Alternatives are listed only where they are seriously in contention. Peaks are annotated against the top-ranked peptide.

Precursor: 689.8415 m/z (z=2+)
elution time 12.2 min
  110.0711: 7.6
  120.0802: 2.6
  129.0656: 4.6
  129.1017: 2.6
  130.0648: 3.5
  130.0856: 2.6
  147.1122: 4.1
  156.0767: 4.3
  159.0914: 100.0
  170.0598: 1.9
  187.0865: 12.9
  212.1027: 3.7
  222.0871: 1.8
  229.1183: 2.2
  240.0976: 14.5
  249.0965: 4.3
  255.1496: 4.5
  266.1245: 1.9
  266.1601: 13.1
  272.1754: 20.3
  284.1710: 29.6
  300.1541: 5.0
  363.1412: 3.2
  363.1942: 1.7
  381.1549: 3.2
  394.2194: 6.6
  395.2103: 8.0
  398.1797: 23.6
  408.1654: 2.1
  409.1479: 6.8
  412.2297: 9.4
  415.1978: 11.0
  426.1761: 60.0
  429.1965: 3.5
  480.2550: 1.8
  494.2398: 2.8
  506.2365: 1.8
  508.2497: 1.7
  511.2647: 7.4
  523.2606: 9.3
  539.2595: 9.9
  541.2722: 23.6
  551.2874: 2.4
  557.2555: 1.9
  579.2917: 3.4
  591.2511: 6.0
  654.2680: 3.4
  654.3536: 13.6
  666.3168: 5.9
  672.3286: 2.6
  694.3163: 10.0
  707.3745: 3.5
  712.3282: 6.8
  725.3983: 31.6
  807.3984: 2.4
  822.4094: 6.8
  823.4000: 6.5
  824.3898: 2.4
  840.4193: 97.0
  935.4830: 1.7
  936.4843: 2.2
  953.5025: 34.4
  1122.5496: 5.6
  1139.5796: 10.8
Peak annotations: 147.1122 y1 +K, 284.1710 y2 +H, 412.2297 y3 +Q, 541.2722 y4 +E, 654.3536 y5 +I, 725.3983 y6 +A, 840.4193 y7 +D, 953.5025 y8 +I, 1139.5796 y9 +W, 240.0976 b2 +[Gln->pyro-Glu]-QQ, 426.1761 b3 +W, 539.2595 b4 +I, 129.1017 y1-H2O, 130.0856 y1-NH3, 266.1601 y2-H2O, 394.2194 y3-H2O, 523.2606 y4-H2O, 707.3745 y6-H2O, 822.4094 y7-H2O, 823.4000 y7-NH3, 935.4830 y8-H2O, 936.4843 y8-NH3, 1122.5496 y9-NH3, 222.0871 b2-H2O, 408.1654 b3-H2O, 409.1479 b3-NH3, 212.1027 a2, 398.1797 a3, 511.2647 a4, 229.1183 internal ID, 266.1245 internal QH, 300.1541 internal IDA, 415.1978 internal WID, 429.1965 internal DAIE, 508.2497 internal IEQH, 110.0711 immonium H, 159.0914 immonium W
Best candidate: [Gln->pyro-Glu]-QQWIDAIEQHK, probability 99%
Calculated monoisotopic mass: 1377.6677 Da | Mass error: +0.5 ppm | Intensity explained: 82% | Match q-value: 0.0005 | Measured neutral mass: 1377.668 Da | Order taken from the database: Q1-Q2

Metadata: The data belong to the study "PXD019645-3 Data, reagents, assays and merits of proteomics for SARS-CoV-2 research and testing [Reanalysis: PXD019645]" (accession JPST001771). Sample details: material: cells. The peptides result from digestion with trypsin. MS/MS acquired on Orbitrap Fusion Lumos.